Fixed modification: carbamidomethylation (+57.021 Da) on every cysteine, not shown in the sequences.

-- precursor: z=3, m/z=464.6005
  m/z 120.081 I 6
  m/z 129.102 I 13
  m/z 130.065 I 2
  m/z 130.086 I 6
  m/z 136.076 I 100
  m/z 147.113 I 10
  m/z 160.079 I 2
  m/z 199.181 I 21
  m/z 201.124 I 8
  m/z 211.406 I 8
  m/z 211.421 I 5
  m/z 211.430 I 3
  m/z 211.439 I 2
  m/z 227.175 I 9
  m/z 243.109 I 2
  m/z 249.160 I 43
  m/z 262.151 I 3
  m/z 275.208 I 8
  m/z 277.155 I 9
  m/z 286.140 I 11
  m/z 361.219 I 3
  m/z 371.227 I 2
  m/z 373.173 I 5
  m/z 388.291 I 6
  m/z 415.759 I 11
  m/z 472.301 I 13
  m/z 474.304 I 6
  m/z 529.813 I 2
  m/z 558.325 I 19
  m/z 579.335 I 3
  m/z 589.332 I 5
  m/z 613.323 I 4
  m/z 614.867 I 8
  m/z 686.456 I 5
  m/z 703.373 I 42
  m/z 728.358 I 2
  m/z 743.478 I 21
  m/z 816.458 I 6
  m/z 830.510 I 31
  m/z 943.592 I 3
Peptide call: YLGDLSGGQILKK
Certainty: 0.99
Other contenders: n/a
Modifications: none; Mass error: -1.7 ppm; Cleavages seen: 10 of 12; Protein match: Heme oxygenase 1 (pbsA1, P72849); Residues: 128-140; Order taken from the database: G8-I10
Peak assignments: y(1)-H2O (129.102), y(1)-NH3 (130.086), immonium Y (136.076), y(1) (147.113), IL-CO internal (199.181), LS internal (201.124), IL internal (227.175), GGQ internal (243.109), a(2) (249.160), y(2) (275.208), b(2) (277.155), LGD internal (286.140), GDLS internal (373.173), y(3) (388.291), y(8)²⁺ (415.759), y(9)²⁺ (472.301), y(10)²⁺ (529.813), y(11)²⁺ (558.325), y(12)²⁺ (614.867), y(6) (686.456), y(7) (743.478), y(8) (830.510), y(9) (943.592)

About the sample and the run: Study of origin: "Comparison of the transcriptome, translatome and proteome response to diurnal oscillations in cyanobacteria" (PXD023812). Species of origin: Synechocystis sp. PCC 6803 substr. GT-I. Recorded for this sample: strain: PCC 6803 substrain GT-I; material: cells; medium: BG-11; setting: turbidostat photobioreactor, artificial day-night light regime, 7% CO2. Protein digestion was performed with trypsin. Mass spectrometer: Q Exactive HF. Fragmentation method: HCD.